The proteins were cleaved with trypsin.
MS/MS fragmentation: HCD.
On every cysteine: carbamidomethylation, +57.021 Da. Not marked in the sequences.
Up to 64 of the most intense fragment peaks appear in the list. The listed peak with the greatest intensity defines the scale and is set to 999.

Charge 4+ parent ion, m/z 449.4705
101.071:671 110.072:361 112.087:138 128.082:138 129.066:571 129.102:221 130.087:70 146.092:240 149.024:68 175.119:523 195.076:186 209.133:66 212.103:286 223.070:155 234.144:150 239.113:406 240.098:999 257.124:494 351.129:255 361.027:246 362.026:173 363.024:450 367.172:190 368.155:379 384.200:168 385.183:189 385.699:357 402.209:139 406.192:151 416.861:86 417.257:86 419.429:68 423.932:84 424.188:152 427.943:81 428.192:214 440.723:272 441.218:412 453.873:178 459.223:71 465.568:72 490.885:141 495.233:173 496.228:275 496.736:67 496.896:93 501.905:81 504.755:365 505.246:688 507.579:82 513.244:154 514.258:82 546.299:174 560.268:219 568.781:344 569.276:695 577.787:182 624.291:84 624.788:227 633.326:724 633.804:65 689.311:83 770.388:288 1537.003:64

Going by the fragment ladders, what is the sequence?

The precursor at m/z 449.4705, charge 4+, has a neutral mass of 1793.853 Da.

y series, read from the C-terminus, starting from water plus a proton (19.018):
y1 175.119: +156.101 = R
y3 417.257: +242.138 = possibly E + L/I, or K + N
y4 546.299: +129.042 = E
y5 633.326: +87.027 = S
y6 770.388: +137.062 = H
Between the last y ion and the whole peptide (MH+): 1024.47 = an unassigned stretch

In the b series, reading runs from the N-terminus and begins at a proton (1.007):
b2 257.124: +256.117 = possibly Q + Q
b3 385.183: +128.059 = Q
b4 513.244: +128.061 = Q

Across the two ladders, b 513.244 to the complement of y 770.388: 512.24 = an unassigned stretch

Result: <256.117>QQ<512.24>HSE<242.138>R, incomplete where a mass is shown.

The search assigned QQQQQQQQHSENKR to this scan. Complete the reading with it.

- QQ: calculated 256.117, observed 256.117
- QQQQ: calculated 512.234, observed 512.24
- NK: calculated 242.138, observed 242.138
Its calculated mass is 1793.852 Da, and the precursor gives 1793.853.

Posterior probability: 99%
Peaks accounted for:
101.07,a1
110.07,imm(H)
112.09,imm(R-NH3)
175.12,y1
209.13,y3 2+
239.11,b2-H2O
240.10,b2-NH3
257.12,b2
367.17,b3-H2O
368.16,b3-NH3
385.18,b3
385.70,y6 2+
417.26,y3
440.72,y7-H2O 2+
441.22,y7-NH3 2+
459.22,internal-SENK
495.23,b4-H2O
504.76,y8-H2O 2+
505.25,y8-NH3 2+
513.24,b4
546.30,y4
568.78,y9-H2O 2+
569.28,y9-NH3 2+
577.79,y9 2+
633.33,y5
770.39,y6